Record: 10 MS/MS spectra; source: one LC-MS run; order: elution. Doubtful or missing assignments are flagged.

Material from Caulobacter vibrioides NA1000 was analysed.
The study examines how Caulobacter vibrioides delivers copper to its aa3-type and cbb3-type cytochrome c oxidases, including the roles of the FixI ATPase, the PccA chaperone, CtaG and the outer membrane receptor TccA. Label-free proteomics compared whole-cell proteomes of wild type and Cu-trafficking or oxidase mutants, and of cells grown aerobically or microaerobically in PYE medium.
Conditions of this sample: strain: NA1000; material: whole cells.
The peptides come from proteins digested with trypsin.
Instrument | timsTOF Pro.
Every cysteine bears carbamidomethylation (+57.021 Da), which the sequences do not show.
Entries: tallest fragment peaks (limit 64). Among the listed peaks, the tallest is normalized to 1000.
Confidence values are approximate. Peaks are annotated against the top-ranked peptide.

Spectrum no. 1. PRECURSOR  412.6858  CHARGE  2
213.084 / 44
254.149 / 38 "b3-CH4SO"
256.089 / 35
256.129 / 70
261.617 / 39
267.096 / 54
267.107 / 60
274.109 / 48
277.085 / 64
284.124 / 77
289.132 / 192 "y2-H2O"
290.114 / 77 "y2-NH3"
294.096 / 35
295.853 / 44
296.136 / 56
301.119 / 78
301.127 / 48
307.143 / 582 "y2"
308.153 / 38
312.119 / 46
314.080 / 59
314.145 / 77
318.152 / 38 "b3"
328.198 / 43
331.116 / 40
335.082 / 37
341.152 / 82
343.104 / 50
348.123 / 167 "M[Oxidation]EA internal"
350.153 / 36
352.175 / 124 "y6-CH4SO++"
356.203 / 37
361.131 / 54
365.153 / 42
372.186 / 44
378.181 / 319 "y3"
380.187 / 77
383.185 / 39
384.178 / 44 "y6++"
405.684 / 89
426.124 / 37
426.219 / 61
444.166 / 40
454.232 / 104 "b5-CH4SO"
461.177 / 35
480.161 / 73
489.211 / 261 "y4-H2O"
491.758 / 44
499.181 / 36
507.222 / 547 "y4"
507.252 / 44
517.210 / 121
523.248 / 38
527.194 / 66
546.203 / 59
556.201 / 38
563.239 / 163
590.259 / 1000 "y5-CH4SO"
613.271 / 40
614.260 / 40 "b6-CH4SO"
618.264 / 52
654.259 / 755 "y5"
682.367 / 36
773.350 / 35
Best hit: GLM[Oxidation]EACK - 99%

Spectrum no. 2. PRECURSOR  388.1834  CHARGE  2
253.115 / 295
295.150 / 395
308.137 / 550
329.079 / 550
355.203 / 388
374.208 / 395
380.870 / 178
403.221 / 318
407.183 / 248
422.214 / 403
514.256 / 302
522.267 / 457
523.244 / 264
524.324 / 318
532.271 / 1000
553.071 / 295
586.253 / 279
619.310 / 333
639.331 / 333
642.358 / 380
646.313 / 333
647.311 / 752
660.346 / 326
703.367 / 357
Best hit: no peptide assigned

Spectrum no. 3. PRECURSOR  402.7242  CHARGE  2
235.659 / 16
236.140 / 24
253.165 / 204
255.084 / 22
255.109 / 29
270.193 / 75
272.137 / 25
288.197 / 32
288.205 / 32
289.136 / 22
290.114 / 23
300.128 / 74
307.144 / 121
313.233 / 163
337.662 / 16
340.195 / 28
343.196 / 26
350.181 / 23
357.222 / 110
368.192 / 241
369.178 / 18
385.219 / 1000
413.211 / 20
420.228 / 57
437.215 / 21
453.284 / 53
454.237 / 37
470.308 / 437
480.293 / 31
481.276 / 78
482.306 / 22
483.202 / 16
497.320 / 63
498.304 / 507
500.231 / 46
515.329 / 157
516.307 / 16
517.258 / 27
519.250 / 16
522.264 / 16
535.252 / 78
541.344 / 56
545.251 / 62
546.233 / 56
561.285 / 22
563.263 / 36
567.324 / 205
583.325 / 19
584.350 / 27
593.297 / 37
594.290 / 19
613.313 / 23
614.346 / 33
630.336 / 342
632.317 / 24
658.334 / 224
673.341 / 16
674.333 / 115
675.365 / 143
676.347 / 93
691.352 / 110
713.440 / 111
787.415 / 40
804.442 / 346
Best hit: no reliable match

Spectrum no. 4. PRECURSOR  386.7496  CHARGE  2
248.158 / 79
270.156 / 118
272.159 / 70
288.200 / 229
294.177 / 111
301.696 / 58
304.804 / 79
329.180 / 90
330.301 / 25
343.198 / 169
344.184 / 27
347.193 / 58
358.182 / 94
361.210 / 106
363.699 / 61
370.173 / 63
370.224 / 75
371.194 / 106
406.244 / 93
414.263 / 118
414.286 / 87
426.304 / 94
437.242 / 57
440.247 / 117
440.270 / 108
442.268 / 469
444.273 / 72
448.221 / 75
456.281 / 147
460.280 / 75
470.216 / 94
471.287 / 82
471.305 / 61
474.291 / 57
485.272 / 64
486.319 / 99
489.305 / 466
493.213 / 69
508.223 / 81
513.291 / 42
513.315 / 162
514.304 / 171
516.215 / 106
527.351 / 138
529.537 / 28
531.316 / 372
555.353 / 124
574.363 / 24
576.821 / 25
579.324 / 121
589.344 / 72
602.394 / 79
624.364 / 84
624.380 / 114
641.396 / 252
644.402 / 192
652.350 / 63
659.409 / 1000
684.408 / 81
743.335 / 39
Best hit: no peptide assigned

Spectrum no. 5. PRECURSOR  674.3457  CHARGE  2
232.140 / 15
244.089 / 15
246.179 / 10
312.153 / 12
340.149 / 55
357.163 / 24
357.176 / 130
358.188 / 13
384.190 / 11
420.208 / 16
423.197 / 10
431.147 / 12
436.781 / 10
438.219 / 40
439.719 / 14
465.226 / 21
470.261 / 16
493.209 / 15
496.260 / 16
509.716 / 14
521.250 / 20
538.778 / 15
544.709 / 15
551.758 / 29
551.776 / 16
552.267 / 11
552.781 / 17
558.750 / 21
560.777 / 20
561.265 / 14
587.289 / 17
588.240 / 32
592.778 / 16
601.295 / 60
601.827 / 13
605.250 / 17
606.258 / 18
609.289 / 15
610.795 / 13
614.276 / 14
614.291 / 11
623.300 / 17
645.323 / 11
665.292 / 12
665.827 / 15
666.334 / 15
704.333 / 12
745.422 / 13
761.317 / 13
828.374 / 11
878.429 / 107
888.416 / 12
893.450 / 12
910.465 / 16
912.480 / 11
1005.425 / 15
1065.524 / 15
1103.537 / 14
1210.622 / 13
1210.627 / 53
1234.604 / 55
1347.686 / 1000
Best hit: unknown

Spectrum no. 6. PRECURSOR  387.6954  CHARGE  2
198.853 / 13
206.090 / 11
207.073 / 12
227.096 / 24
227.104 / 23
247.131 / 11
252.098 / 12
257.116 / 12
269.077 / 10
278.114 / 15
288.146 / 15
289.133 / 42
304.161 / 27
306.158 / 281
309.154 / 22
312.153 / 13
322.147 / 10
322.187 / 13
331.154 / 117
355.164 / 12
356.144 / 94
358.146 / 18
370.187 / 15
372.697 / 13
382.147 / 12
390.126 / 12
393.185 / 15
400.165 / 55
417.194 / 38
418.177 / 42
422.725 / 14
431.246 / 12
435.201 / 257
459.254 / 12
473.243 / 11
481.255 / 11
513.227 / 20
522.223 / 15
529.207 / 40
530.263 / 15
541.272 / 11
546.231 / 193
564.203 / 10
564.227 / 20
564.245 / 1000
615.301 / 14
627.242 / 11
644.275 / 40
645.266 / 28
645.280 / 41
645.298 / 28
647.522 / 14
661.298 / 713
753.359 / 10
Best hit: unassigned

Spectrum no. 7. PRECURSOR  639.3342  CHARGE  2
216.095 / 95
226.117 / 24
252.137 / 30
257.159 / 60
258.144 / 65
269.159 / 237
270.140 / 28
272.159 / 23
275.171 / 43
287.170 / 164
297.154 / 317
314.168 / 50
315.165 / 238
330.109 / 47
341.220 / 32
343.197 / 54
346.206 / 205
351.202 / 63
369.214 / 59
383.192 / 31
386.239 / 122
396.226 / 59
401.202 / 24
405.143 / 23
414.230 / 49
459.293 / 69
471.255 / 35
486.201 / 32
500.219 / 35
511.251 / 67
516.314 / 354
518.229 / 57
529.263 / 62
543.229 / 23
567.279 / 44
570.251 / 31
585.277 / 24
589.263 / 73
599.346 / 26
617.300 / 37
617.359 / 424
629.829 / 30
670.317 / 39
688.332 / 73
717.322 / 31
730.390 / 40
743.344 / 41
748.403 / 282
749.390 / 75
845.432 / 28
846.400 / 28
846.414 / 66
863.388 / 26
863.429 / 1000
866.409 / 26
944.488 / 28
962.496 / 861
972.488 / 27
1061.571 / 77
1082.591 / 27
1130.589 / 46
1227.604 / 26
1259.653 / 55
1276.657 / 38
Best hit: no peptide assigned
Part of the spectrum fits: AGSVVDMTGLAQK/2 at m/z 638.83, with 275.17 = y2; 315.17 = b4; 346.21 = y3; 459.29 = y4; 516.31 = y5; 529.26 = b6; 617.36 = y6; 748.40 = y7; 863.43 = y8; 962.50 = y9; 1061.57 = y10

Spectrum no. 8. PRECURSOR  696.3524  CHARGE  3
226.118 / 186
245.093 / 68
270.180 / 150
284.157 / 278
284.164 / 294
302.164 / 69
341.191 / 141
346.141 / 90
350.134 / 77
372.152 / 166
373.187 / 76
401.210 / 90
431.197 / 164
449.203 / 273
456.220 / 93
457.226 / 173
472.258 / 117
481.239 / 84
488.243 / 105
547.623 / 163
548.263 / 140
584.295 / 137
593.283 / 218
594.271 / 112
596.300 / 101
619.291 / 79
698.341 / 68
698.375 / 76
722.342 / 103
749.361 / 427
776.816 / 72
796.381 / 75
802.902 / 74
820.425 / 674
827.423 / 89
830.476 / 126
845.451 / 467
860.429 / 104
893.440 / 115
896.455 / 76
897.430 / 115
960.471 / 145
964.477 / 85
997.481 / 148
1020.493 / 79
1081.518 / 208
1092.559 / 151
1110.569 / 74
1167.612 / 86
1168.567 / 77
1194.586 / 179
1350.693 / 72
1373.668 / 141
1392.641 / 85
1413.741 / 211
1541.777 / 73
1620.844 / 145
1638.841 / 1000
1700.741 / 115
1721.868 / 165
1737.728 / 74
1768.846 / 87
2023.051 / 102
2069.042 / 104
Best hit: unidentified

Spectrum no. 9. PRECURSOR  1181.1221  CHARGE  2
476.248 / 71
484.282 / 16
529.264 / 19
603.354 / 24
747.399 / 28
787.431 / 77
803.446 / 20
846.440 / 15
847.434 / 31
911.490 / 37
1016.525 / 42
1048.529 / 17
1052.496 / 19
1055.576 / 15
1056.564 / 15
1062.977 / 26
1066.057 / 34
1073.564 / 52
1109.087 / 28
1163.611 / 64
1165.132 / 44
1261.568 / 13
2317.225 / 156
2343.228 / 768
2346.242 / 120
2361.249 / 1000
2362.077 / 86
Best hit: no peptide assigned

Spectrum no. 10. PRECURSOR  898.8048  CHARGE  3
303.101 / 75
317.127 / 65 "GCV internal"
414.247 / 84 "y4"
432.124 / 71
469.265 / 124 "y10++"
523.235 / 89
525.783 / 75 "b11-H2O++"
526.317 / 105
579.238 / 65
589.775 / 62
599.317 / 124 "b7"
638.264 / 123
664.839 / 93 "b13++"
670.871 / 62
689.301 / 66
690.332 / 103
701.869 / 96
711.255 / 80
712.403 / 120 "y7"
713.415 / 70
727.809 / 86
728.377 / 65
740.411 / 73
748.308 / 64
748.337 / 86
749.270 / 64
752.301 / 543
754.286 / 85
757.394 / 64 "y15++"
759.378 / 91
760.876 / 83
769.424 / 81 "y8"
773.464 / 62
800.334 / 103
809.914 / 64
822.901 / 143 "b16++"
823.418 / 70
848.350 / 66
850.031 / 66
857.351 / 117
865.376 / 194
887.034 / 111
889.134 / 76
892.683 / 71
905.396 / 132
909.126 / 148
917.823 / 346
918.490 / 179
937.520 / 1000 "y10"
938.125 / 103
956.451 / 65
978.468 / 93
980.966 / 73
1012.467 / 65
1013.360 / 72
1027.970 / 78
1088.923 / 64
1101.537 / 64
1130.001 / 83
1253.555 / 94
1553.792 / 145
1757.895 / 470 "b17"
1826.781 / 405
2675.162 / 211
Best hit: AGVAGDKVEQIIM[Oxidation]GCVLPAGLGQAPAR - 90%